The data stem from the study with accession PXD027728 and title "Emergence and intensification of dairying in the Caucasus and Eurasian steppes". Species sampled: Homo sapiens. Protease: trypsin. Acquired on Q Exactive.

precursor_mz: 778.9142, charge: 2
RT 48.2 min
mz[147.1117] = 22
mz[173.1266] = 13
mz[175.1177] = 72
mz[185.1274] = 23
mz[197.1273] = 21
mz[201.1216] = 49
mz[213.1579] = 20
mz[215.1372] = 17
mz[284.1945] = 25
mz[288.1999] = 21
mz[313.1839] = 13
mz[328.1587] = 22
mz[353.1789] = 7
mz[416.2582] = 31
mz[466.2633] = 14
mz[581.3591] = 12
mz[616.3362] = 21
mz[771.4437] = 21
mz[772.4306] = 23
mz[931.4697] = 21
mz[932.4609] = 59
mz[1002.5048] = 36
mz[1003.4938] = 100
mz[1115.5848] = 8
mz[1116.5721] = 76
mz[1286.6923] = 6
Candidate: AAQGLLAC[Carbamidomethyl]GVAQ[Deamidated]GALR (high)
Error: -0.1 ppm | Bonds covered: 10 of 15 | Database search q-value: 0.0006 | Measured neutral mass: 1555.814 Da
Fragment assignments: 175.1177 (y1) | 288.1999 (y2) | 416.2582 (y4) | 616.3362 (y6) | 772.4306 (y8) | 932.4609 (y9) | 1003.4938 (y10) | 1116.5721 (y11) | 1286.6923 (y13) | 328.1587 (b4) | 185.1274 (internal LA) | 284.1945 (internal GLL)